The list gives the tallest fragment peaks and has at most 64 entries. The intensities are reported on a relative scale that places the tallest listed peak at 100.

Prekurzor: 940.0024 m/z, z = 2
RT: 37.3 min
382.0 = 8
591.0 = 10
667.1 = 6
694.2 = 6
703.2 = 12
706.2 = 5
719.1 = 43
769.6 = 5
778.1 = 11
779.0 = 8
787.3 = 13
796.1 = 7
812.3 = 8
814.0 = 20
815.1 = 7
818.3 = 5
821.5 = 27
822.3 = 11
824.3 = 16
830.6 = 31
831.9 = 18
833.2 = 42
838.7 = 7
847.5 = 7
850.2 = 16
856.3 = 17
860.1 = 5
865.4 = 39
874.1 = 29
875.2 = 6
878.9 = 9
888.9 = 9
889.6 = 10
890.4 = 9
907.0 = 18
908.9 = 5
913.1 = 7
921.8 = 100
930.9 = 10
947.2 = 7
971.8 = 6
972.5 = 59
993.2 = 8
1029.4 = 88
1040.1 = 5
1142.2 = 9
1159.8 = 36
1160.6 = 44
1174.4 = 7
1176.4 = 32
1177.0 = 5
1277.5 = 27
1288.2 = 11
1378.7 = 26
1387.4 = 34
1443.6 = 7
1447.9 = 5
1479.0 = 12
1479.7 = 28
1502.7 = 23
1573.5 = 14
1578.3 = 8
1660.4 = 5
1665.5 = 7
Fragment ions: y6 (591.0), y7 +K (719.1), y8 +V (818.3), y10 +PG (972.5), y11 +G (1029.4), y12 +F (1176.4), y13 +T (1277.5), y14 +T (1378.7), y15 +T (1479.7), y17 +SV (1665.5), b7 (703.2), b8 +F (850.2), b9 +G (907.0), b12 +PGV (1160.6), b14 +KV (1387.4), b14++ (694.2), b15 +D (1502.7), b16 +A (1573.5), b16++ (787.3), b17 +S (1660.4), b17++ (830.6), y17-H2O++ (824.3), b4-H2O (382.0), y17++ or b8-NH3 (833.2), p-H2O++ (930.9)
Top candidate: NVSVTTTFGPGVKVDASSL
Certainty: 0.99
Error: +8.9 ppm | Explained intensity: 54% | Cleavages seen: 14 of 18 | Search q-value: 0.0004 | Organism: Trichococcus patagoniensis

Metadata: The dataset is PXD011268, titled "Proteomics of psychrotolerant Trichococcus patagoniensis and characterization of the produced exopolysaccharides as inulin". The origin of the sample is Trichococcus patagoniensis. Experimental condition: strain: DSM 18806T; material: cells; treatment: growth at 30 °C; extract: French press lysate, in-gel tryptic digest; fraction: gel slice c. Digested with trypsin. Recorded with CID fragmentation (instrument: LTQ Orbitrap). Fragments were measured at unit resolution, so match them within 0.5 m/z.